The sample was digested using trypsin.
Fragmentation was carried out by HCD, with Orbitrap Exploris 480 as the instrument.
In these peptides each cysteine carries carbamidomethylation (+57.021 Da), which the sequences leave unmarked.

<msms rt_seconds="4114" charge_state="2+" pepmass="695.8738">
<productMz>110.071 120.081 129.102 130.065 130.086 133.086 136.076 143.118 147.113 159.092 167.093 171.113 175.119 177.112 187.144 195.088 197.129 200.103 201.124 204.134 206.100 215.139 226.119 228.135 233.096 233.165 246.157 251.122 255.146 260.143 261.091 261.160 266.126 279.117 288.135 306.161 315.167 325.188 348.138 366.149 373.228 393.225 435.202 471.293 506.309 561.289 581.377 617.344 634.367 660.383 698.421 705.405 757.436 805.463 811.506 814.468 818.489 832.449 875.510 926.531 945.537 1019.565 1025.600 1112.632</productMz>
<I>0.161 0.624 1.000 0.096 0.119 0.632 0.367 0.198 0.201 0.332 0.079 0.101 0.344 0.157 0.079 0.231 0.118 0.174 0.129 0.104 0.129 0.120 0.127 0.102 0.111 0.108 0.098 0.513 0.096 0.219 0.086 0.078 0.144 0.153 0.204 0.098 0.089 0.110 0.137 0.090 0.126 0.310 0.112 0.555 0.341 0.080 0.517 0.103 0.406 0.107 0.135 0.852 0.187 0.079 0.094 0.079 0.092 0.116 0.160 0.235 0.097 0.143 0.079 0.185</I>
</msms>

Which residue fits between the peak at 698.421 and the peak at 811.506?
The two peaks differ by 113.085; this matches leucine or isoleucine (L/I), residue mass 113.084.

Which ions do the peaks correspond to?
147.113 is y1 +K, 471.293 is y4 +PQV, 698.421 is y6 +NL, 811.506 is y7 +I, 926.531 is y8 +D, 1025.600 is y9 +V, 1112.632 is y10 +S, 279.117 is b2 +MF, 366.149 is b3 +S, 129.102 is y1-H2O, 130.086 is y1-NH3, 348.138 is b3-H2O, 251.122 is a2, 325.188 is int NLP, 120.081 is immonium F

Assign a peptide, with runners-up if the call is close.
MFSVDINLPQVK
Match confidence: 0.99

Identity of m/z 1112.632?
You are looking at y10 at m/z 1112.632, which corresponds to the last 10 residues (SVDINLPQVK), charge 1+.

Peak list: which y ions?
y1, y4, y6, y7, y8, y9 and y10.